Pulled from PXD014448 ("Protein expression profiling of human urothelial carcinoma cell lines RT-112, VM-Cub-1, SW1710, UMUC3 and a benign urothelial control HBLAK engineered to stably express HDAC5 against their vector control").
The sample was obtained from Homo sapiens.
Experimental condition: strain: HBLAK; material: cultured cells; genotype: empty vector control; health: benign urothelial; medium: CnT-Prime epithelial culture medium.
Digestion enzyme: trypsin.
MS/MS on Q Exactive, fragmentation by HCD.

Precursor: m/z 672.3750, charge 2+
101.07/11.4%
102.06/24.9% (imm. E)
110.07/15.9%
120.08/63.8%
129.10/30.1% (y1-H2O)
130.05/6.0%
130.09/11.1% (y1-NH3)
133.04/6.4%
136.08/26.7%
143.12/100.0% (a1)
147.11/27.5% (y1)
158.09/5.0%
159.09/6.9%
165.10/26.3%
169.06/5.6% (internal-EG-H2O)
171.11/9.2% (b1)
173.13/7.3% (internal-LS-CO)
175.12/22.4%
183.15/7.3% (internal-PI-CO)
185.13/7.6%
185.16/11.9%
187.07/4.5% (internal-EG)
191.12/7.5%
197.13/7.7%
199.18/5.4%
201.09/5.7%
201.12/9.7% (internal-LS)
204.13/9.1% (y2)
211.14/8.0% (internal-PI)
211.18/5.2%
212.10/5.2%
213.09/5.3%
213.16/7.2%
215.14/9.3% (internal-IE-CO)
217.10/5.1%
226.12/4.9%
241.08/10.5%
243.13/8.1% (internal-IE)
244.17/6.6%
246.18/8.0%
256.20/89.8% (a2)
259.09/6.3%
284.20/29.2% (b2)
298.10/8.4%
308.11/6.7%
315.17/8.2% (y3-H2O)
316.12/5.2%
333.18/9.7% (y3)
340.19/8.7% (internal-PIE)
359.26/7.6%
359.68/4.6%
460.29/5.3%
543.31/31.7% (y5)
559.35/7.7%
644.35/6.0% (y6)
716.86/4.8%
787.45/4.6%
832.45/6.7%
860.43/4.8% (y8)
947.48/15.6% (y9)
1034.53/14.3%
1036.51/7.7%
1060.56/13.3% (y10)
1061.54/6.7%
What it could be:
1. [Carbamidomethyl]-LLLSSETPIEGK, 0.85
Chemical formula: C59H102N14O21 | Monoisotopic mass: 1342.7344 Da | Precursor error: +0.8 ppm | Explained intensity: 56% | Bonds covered: 9 of 11 | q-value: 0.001 | Source protein: Adipocyte plasma membrane-associated protein (APMAP, Q9HDC9) | Protein's organism: Homo sapiens | Measured neutral mass: 1342.735 Da | Order not shown by the fragments: S5-E6, P8-I9